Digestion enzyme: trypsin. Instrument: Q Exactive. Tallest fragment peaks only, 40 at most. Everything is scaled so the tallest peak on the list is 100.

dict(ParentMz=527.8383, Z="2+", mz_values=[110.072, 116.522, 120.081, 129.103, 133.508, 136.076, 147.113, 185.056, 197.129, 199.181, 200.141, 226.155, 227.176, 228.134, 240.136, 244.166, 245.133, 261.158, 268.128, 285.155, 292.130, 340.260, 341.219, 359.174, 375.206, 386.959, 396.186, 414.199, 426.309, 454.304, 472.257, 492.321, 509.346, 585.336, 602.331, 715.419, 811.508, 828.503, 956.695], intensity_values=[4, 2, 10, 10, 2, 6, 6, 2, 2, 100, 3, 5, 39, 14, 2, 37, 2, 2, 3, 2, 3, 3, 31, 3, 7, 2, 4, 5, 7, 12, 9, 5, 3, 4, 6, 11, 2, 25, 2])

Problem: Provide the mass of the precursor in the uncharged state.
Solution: The m/z less the proton mass (1.00728), all multiplied by 2, is 1053.662 Da.

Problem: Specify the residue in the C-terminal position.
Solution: Lysine [K].

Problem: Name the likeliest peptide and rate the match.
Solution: IIILNLMPK (0.99)

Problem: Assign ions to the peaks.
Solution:
147.113  y1
244.166  y2
375.206  y3
602.331  y5
715.419  y6
828.503  y7
227.176  b2
340.260  b3
811.508  b7
129.103  y1-H2O
226.155  y2-H2O
199.181  a2
200.141  internal LN-CO
228.134  internal LN
245.133  internal LM
341.219  internal ILN
359.174  internal NLM
454.304  internal IILN
472.257  internal LNLM

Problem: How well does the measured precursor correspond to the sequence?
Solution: Calc. m/z 527.8383, error 0.0 ppm.

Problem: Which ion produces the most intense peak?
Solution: The ion observed at m/z 199.181 is a2. It represents the first 2 residues (II), charge 1+, minus CO.

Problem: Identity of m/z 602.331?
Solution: At m/z 602.331: y5, corresponding to the last 5 residues (NLMPK), charge 1+.

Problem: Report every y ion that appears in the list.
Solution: y1, y2, y3, y5, y6 and y7.